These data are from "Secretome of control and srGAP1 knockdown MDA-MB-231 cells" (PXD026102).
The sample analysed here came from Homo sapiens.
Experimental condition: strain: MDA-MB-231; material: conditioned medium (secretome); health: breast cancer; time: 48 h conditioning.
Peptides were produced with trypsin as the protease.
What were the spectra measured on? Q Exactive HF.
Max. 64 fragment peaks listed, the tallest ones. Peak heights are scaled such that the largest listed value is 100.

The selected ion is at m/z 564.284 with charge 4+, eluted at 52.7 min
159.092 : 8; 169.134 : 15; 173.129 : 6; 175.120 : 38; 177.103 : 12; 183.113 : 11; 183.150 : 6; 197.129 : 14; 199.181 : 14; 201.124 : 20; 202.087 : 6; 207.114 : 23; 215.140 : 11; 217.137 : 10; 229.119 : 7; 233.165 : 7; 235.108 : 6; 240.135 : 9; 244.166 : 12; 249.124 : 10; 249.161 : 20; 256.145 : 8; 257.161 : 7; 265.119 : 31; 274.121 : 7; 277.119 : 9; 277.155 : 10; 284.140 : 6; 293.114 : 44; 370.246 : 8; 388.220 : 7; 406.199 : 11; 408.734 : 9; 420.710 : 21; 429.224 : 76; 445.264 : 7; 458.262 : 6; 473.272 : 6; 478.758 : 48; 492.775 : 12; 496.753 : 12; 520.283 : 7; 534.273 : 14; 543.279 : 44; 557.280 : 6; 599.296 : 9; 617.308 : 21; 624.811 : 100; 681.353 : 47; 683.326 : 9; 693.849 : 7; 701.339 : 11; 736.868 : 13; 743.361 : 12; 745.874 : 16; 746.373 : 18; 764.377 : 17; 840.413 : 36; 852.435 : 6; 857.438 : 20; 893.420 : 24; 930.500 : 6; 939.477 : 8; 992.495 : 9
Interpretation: KQLC[+57.0215]SFEIYEVPWENRR (prob. 0.99)
Theoretical neutral mass: 2253.1001 Da | Matched intensity: 82% | Protein match: Cystatin-SN (CST1, P01037) | Measured neutral mass: 2253.107 Da | Order not fixed by the main ion series: K1-Q2, C4-S5, P12-E14, N15-R16
What each peak is: y1 at 175.120 | y3 at 445.264 | y6 at 857.438 | y6^2+ at 429.224 | y7^2+ at 478.758 | y8^2+ at 543.279 | y9^2+ at 624.811 | y10^2+ at 681.353 | y11^2+ at 745.874 | b2 at 257.161 | b3 at 370.246 | b5 at 617.308 | b6 at 764.377 | b7 at 893.420 | y4-NH3 at 557.280 | y5-NH3 at 743.361 | y6-NH3 at 840.413 | y6-NH3^2+ at 420.710 | y7-NH3 at 939.477 | y8-H2O^2+ at 534.273 | y11-H2O^2+ at 736.868 | b2-NH3 at 240.135 | b5-H2O at 599.296 | b6-H2O at 746.373 | VP-CO internal at 169.134 | VP internal at 197.129 | EV-CO internal at 201.124 | SF-CO internal at 207.114 | EV internal at 229.119 | SF internal at 235.108 | FE-CO internal at 249.124 | IY-CO internal at 249.161 | PW-CO internal at 256.145 | YE-CO internal at 265.119 | LC[+57.0215] internal at 274.121 | FE internal at 277.119 | IY internal at 277.155 | PW internal at 284.140 | YE internal at 293.114 | EIY internal at 406.199 | PWENR internal at 683.326 | immonium W at 159.092